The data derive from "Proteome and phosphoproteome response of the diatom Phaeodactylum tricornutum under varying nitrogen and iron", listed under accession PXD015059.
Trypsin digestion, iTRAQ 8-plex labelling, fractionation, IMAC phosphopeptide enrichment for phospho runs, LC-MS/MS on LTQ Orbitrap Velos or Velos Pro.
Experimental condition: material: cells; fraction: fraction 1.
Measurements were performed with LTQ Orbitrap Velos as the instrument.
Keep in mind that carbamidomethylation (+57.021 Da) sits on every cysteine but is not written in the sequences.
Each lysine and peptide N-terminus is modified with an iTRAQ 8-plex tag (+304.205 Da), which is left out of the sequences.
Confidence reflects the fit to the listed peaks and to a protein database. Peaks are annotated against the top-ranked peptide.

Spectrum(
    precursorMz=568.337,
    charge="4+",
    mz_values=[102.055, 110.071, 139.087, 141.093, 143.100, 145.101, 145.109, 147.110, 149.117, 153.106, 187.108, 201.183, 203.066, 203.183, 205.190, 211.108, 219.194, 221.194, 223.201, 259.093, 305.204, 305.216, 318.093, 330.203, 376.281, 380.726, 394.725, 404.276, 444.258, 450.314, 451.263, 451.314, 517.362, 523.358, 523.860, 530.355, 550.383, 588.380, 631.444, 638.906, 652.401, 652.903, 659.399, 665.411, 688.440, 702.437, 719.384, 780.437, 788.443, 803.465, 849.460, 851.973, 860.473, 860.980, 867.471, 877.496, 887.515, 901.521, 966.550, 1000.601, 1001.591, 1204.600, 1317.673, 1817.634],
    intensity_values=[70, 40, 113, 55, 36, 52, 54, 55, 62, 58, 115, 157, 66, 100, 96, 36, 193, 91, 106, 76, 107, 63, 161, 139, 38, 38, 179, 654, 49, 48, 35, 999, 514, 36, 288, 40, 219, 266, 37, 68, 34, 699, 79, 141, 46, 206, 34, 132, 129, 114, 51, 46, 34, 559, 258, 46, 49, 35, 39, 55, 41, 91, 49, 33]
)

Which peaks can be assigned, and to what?
imm. E 102.055; internal-VS 187.108; internal-SD 203.066; internal-EE 259.093; whole tag 305.216; internal-SDD 318.093; a1 376.281; b1 404.276; y1 451.314; b2 517.362; b4 2+ 523.860; internal-PK 530.355; y2 550.383; b5 2+ 588.380; b6 2+ 652.903; internal-PKE 659.399; y3 665.411; b7 2+ 702.437; y4 780.437; internal-PKEE 788.443; b9 2+ 803.465; y5-H2O 849.460; b10-H2O 2+ 851.973; b10 2+ 860.980; y5 867.471; y10 2+ 877.496; internal-PKEEV 887.515

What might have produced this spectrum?
1) VLPKEEVSDDVK 99%

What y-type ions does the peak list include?
y1, y2, y3, y4, y5 and y10.

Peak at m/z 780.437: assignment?
The ion observed at m/z 780.437 is y4. It represents the last 4 residues (DDVK), charge 1+.